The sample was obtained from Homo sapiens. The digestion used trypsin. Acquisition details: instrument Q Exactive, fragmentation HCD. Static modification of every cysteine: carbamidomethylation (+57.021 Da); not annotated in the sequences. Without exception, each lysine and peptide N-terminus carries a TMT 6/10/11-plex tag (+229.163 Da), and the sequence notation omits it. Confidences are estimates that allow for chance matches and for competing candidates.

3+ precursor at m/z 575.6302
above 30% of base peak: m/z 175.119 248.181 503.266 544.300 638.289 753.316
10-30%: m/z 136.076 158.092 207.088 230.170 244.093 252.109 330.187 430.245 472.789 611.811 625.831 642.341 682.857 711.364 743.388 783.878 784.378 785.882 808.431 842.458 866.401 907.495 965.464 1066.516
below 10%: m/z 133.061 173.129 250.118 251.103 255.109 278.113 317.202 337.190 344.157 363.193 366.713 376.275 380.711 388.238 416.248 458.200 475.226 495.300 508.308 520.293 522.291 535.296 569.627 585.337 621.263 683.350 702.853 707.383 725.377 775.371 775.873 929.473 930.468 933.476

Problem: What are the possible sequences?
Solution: SADRTVIDYNGER, 0.99

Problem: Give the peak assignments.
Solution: b8^2 544.30, y5 638.29, y1 175.12, y6 753.32, b3 503.27, intact tag 230.17, y7 866.40, Imm-Y 136.08, b5-NH3 743.39, y10^2 611.81, b4^2 330.19, y1-NH3 158.09, b4-NH3 642.34, b10^2 682.86, y9 1066.52, b6-NH3 842.46, b9^2 625.83, y8 965.46, b11^2 711.36, b6^2 430.25, b2 388.24, y3-NH3 344.16, b1 317.20, precursor-H2O^3 569.63, y4-NH3 458.20, y4 475.23, internal-YN 278.11, b8-H2O^2 535.30, b11-NH3^2 702.85, y5-NH3 621.26, b5^2 380.71, internal-YN-CO 250.12